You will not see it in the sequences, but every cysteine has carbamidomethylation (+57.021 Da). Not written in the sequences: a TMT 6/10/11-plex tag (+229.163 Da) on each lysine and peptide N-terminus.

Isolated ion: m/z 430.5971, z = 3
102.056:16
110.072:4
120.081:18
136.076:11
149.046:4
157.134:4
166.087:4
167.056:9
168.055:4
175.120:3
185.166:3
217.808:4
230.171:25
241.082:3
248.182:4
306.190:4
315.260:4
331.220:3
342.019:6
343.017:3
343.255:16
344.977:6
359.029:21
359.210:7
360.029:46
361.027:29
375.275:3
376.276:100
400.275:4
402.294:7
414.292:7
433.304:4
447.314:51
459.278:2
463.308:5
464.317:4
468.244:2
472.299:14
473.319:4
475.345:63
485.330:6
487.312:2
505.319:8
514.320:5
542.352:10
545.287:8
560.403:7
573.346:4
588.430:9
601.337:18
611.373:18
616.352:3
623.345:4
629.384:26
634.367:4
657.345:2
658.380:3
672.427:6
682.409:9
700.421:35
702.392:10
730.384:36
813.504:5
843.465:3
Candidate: LEEEIAK (toss-up, 50%); else LEEELAK (toss-up, 50%)
Neutral mass: 1288.769 Da
Fragment annotation, taking the likeliest candidate:
- 376.276: y1
- 447.314: y2
- 730.384: b4
- 230.171: whole tag
- 601.337: b3
- 343.255: b1
- 102.056: immonium E
- 472.299: b2
- 702.392: a4
- 560.403: y3
- 315.260: a1
- 573.346: a3
- 843.465: b5

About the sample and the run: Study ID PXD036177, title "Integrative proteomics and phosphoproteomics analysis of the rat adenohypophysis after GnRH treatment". Taxonomy: Rattus norvegicus. The study asks how gonadotropin-releasing hormone (GnRH) stimulation changes protein abundance and protein phosphorylation in the rat adenohypophysis, in relation to FSH synthesis and secretion. Male rats received a GnRH analog (gonadorelin) or served as negative controls, three pooled replicates per group. Samples were TMT-labelled, combined, fractionated by high-pH HPLC and analysed for the proteome and an IMAC-enriched phosphoproteome. Sample conditions: material: adenohypophysis; multiplexed conditions: negative control and GnRH (gonadorelin) treated. Digested with trypsin. Run on Q Exactive HF, fragmented with HCD.